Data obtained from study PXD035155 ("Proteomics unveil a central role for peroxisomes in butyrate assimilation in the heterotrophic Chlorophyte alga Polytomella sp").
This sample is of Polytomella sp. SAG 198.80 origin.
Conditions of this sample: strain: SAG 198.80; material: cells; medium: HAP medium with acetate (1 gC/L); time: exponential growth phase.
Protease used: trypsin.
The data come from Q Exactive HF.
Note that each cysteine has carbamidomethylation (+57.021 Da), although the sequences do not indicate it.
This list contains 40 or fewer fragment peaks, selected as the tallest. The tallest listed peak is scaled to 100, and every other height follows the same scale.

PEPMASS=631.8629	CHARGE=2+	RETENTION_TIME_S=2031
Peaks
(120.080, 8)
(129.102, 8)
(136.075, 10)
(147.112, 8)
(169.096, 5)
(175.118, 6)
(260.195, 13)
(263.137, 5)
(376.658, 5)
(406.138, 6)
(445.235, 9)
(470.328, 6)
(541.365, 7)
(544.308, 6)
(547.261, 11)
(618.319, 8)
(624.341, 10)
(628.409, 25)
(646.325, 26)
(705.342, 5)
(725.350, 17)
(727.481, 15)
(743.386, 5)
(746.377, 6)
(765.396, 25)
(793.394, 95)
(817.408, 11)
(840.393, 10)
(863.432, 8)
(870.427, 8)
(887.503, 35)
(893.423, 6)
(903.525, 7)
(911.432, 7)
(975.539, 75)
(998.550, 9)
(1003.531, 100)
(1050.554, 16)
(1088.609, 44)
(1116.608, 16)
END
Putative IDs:
- FRNEVFPLLK | 98%
PTMs: none | Theoretical neutral mass: 1261.7183 Da | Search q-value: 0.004 | Protein: MI domain-containing protein (PPAR00522_LOCUS18291, A0A7S0VHJ9) | Precursor neutral mass: 1261.711 Da | Residues whose order the peaks leave open: F1-E4, P7-L8
Fragment matches: 120.080 (Imm-F); 129.102 (y1-H2O); 147.112 (y1); 260.195 (y2); 470.328 (y4); 547.261 (b4); 646.325 (b5); 765.396 (a6); 793.394 (b6); 975.539 (a8); 1003.531 (b8); 1116.608 (b9)